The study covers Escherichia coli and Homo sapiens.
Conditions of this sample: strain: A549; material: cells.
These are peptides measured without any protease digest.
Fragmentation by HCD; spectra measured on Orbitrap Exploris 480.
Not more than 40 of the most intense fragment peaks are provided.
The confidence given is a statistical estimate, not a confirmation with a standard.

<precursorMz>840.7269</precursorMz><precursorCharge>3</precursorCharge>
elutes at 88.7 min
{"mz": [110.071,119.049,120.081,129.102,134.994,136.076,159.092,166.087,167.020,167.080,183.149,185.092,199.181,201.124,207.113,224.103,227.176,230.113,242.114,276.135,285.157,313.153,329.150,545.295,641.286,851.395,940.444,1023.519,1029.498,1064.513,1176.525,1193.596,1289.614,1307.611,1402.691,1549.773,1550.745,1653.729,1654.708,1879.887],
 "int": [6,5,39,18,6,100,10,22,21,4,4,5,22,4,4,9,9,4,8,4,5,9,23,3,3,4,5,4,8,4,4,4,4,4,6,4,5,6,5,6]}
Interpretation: LICGWNEGRPYLFQSDPSGAYF [very likely]
Theoretical neutral mass: 2519.1580 Da
Mass error: +0.4 ppm
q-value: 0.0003
Source protein: Proteasome subunit alpha type-2 (PSMA2, P25787)
Measured neutral mass: 2519.159 Da
Interpreted peaks: 166.087 -> y1 | 329.150 -> y2 | 641.286 -> y6 | 227.176 -> b2 | 1029.498 -> b9 | 1289.614 -> b11 | 1402.691 -> b12 | 1549.773 -> b13 | 1879.887 -> b16 | 940.444 -> b16^2 | 199.181 -> a2 | 167.080 -> internal-PS-18 | 185.092 -> internal-PS | 224.103 -> internal-PSG-18 | 242.114 -> internal-PSG | 276.135 -> internal-FQ | 313.153 -> internal-PSGA | 120.081 -> imm F | 136.076 -> imm Y | 159.092 -> imm W